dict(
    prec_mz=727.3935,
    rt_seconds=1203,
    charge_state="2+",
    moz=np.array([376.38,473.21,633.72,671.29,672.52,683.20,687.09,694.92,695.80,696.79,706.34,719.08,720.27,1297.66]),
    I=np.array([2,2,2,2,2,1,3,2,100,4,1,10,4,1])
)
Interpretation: (+229.16)-NEMDVM(+15.99)IK(+229.16) (possible, 55%) or (+229.16)-NEM(+15.99)DVMIK(+229.16) (unlikely, 35%)
Same sequence; the site is what is uncertain.
Peaks accounted for (first sequence):
ion	m/z
y1	376.38
b2	473.21

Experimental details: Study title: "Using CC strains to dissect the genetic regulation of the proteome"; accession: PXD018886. Sample origin: Mus musculus. Sample conditions: material: liver; strain: Collaborative Cross inbred strains (mixed); mixed: 10 Collaborative Cross mice of both sexes plus pooled reference channel. Digestion enzyme: trypsin. Fragmentation: CID; instrument: Orbitrap Fusion Lumos. Fragment tolerance: 0.5 m/z.